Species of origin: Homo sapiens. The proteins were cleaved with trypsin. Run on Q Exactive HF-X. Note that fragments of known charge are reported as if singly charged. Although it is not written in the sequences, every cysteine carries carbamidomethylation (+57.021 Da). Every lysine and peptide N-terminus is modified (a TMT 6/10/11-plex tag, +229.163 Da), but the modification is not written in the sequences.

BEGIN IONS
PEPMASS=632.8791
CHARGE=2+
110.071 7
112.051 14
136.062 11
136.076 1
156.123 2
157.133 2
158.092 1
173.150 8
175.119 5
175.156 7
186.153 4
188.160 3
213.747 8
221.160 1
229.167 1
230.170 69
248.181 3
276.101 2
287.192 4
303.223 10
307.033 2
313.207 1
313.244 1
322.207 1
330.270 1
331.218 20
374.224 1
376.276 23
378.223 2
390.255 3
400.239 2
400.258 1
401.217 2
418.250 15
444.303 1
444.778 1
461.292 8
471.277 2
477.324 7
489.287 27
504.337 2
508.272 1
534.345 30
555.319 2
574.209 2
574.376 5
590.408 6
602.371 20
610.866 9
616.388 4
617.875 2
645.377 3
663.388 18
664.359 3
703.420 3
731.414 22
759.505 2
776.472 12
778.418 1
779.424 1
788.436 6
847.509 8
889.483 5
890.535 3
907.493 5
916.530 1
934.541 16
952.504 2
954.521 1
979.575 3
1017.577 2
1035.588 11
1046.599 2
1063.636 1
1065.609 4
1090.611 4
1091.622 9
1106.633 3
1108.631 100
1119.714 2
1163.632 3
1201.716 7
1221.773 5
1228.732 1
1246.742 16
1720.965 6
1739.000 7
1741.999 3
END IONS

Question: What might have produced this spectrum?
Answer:
1. TSAIEGTK	0.99

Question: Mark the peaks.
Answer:
230.170	tag ion
303.223	a1
331.218	b1
376.276	y1
390.255	a2
400.239	b2-H2O
418.250	b2
461.292	a3
471.277	b3-H2O
477.324	y2
489.287	b3
534.345	y3
574.376	a4
602.371	b4
645.377	y4-H2O
663.388	y4
703.420	a5
731.414	b5
776.472	y5
788.436	b6
847.509	y6
889.483	b7
916.530	y7-H2O
934.541	y7

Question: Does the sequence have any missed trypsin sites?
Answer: Count: 0.

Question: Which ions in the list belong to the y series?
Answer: y1, y2, y3, y4, y5, y6 and y7.